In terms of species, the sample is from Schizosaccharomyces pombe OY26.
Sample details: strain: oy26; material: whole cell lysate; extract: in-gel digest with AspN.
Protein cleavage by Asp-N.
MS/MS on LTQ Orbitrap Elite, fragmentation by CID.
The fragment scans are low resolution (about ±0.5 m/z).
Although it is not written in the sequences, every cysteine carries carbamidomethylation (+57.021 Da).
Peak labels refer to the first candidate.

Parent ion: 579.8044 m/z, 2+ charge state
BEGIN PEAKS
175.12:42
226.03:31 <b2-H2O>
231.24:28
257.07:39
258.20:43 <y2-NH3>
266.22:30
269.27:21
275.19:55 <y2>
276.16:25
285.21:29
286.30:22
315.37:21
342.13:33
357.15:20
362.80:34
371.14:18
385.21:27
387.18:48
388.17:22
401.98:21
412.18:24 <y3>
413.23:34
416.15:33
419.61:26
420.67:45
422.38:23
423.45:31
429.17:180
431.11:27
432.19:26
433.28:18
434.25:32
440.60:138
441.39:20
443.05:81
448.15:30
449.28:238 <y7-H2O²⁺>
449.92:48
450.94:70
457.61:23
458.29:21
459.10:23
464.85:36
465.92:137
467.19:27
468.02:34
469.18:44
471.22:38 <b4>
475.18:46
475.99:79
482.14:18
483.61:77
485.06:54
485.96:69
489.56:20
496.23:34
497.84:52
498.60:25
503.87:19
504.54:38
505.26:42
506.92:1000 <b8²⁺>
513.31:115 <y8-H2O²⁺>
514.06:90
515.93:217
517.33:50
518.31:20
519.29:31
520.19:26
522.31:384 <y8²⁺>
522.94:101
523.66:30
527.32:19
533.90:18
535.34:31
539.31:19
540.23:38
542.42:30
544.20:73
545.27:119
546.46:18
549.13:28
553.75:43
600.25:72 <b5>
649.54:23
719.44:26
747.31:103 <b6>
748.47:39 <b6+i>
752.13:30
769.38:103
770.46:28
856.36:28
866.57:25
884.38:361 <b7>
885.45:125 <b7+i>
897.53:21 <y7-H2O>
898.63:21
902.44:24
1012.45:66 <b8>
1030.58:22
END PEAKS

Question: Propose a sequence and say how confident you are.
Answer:
1. DQAREFHKK (99%)

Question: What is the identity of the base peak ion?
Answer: It is b8²⁺ at m/z 506.92: the first 8 residues (DQAREFHK), charge 2+.